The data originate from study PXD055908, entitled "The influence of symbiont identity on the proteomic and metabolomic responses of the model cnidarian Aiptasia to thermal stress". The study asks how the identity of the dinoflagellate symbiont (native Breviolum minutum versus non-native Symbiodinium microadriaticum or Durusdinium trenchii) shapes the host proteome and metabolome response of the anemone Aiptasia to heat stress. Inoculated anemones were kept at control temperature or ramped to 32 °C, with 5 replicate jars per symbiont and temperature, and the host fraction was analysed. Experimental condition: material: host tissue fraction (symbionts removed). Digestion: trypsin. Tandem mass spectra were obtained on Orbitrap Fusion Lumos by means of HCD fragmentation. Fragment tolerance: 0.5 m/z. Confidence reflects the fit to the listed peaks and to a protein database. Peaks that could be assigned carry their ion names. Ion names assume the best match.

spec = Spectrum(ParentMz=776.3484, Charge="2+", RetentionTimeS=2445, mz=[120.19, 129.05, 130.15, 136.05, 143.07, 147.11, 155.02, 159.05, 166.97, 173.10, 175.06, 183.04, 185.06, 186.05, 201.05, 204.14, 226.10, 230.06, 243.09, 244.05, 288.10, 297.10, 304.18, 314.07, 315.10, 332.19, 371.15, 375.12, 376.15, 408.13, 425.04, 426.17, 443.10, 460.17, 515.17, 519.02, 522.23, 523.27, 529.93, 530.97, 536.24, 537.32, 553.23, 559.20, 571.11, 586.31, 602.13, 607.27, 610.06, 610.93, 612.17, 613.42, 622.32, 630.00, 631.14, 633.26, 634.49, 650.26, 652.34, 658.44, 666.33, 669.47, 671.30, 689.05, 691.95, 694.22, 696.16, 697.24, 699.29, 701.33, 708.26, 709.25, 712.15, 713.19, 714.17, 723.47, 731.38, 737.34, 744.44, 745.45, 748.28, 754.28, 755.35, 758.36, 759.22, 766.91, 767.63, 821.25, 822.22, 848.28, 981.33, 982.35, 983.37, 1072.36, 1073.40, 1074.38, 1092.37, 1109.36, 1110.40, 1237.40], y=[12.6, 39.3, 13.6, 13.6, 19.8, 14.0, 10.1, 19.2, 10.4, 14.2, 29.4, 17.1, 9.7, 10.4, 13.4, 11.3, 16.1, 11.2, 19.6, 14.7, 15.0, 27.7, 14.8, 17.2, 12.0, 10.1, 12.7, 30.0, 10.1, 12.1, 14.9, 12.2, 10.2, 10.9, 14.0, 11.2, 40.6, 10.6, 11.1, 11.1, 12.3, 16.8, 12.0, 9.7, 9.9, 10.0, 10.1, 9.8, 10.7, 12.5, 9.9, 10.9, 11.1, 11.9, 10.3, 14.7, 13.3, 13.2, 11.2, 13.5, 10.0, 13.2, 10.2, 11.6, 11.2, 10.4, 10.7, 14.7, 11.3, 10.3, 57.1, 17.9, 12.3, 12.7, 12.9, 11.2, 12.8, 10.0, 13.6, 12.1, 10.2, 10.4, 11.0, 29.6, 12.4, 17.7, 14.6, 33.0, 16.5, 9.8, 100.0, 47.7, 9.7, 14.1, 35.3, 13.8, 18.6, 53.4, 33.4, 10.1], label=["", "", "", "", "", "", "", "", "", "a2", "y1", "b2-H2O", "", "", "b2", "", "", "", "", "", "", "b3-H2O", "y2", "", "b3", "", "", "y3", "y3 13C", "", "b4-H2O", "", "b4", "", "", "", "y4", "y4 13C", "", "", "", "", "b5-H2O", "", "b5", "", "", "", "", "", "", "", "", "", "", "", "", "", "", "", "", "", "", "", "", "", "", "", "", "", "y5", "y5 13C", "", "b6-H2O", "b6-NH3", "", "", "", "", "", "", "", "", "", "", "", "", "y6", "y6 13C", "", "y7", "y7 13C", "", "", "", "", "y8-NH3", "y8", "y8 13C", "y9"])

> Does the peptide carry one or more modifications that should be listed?
Yes. What should be reported: carbamidomethylation on C6 and carbamidomethylation on E8.

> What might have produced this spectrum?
{"EANQQC(+57.02)IE(+57.02)FAER": "high, 90%"}

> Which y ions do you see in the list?
y1, y2, y3, y4, y5, y6, y7, y8 and y9.

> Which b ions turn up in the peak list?
b2, b3, b4 and b5.

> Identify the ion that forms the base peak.
The identity of the m/z 981.33 peak is y7: the last 7 residues (CIEFAER), charge 1+.